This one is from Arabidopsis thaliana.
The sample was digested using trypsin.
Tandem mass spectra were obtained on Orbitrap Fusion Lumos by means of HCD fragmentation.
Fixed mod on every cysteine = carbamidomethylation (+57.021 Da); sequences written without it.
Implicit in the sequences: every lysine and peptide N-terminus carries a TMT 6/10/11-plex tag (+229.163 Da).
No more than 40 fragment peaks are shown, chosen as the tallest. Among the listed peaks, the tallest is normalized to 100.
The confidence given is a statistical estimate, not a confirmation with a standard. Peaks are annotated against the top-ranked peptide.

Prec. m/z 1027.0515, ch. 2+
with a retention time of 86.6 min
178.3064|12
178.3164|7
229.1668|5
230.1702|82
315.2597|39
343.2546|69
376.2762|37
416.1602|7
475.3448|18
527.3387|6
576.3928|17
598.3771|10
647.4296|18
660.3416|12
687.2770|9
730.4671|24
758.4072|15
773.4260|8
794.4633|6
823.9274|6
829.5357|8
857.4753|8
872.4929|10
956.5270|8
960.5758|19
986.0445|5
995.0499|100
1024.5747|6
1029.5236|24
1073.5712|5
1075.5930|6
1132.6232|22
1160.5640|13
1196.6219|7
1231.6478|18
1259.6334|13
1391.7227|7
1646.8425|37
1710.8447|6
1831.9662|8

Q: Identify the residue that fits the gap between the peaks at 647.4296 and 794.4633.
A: Difference 147.0337, in line with methionine (M) with oxidation (residue mass 147.0354).

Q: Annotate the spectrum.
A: tag ion at 230.1702, a_1 at 315.2597, b_1 at 343.2546, y_1 at 376.2762, internal PSAC at 416.1602, y_2 at 475.3448, b_3 at 527.3387, y_3 at 576.3928, b_4 at 598.3771, y_4 at 647.4296, y_5-CH4SO at 730.4671, b_5 at 758.4072, y_5 at 794.4633, y_6-CH4SO at 829.5357, b_6 at 857.4753, y_7-CH4SO at 960.5758, precursor-CH4SO++ at 995.0499, y_7 at 1024.5747, b_8 at 1029.5236, y_9-CH4SO at 1132.6232, b_9 at 1160.5640, y_9 at 1196.6219, b_10 at 1259.6334, y_11-CH4SO at 1391.7227, y_14-CH4SO at 1646.8425, y_14 at 1710.8447

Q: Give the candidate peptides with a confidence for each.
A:
#1 LPSACVGDMVM(+15.99)ATVK (99%)

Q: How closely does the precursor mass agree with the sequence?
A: The theoretical value, m/z 1027.0484, yields a relative error of +3.0 ppm.